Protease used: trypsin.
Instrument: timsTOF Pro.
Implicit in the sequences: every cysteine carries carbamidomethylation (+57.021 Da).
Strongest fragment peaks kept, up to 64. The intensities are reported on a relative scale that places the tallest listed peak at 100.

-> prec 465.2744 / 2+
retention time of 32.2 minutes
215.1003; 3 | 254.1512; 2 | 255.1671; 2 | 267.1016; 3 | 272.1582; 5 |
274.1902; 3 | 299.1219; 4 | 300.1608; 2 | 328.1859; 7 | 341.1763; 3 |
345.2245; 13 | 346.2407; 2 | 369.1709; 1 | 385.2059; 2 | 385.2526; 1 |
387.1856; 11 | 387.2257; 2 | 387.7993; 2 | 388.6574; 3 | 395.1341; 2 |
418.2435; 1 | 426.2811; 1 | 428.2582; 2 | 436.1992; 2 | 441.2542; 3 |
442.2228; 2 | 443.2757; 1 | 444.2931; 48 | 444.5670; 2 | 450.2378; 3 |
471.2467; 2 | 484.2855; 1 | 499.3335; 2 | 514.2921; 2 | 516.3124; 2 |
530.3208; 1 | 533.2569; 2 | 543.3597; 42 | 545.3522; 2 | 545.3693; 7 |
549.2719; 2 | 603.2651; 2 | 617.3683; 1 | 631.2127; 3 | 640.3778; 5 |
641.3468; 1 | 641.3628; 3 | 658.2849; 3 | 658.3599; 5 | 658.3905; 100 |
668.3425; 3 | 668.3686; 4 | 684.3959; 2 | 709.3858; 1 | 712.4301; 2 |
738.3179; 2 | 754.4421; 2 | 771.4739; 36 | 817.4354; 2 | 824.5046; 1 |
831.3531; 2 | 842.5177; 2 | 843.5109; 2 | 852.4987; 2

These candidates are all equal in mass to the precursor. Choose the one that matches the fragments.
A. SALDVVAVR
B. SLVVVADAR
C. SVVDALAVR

Choice A (SALDVVAVR). Matches (b and y ions) = 9 for A, 2 for B and 3 for C.

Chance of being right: 0.99
Assigned peaks: 274.1902: y_2; 345.2245: y_3; 444.2931: y_4; 543.3597: y_5; 658.3905: y_6; 771.4739: y_7; 842.5177: y_8; 272.1582: b_3; 387.1856: b_4; 426.2811: y_4-H2O; 640.3778: y_6-H2O; 641.3628: y_6-NH3; 754.4421: y_7-NH3; 824.5046: y_8-H2O; 254.1512: b_3-H2O; 369.1709: b_4-H2O; 328.1859: internal LDV; 385.2059: internal DVVA